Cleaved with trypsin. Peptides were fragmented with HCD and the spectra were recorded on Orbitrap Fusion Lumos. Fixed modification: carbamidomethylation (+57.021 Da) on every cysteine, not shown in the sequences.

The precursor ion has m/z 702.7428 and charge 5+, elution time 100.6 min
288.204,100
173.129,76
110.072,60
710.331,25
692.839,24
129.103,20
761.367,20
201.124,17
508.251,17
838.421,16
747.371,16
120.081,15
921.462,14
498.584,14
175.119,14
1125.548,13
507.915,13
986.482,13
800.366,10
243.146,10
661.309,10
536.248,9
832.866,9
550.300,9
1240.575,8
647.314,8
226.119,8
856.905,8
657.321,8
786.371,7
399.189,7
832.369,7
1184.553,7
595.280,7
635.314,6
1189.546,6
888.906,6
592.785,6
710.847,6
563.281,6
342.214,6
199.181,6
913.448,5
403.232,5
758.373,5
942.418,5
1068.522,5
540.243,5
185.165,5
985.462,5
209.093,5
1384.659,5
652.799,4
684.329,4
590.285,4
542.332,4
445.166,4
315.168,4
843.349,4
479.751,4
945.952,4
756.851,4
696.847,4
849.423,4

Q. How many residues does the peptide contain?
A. A total of 30 residues.

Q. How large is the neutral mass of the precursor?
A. The m/z less the proton mass (1.00728), all multiplied by 5, is 3508.678 Da.

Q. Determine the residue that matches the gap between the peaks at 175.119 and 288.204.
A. The match is leucine or isoleucine (L/I): gap 113.085, residue mass 113.084.

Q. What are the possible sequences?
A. TVNKVCFHPTEAHVLLSGSQDGFM(ox)KCFDLR
ID confidence: 99%

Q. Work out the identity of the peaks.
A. 288.20 y2+, 173.13 a2+, 110.07 imm. H, 710.33 y5+, 692.84 b12++, 761.37 b13++, 201.12 b2+, 508.25 b13+++ M+1, 838.42 y6+, 120.08 imm. F, 921.46 y7-CH4SO+, 175.12 y1+, 1125.55 y9-CH4SO+, 507.92 b13+++, 986.48 b8+, 800.37 y14-CH4SO++, 243.15 NK internal, 536.25 PTEAH internal, 832.87 y14++ M+1, 550.30 y4+, 1240.58 y10-CH4SO+, 856.91 y15-CH4SO++, 657.32 b11++, 399.19 PTEA internal, 832.37 y14++, 595.28 y9++, 635.31 PTEAHV internal, 1189.55 y9+, 888.91 y15++, 563.28 y9-CH4SO++, 342.21 VNK internal, 403.23 y3+, 985.46 y7+, 1384.66 b12+, 652.80 y10++, 684.33 b12-NH3++, 542.33 b5+, 445.17 CFH internal, 315.17 b3+, 849.42 b7+

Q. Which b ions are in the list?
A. b2, b3, b5, b7, b8, b11, b12 and b13.

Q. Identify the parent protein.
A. GATOR2 complex protein WDR24 (WDR24, Q96S15), residues 122 to 151.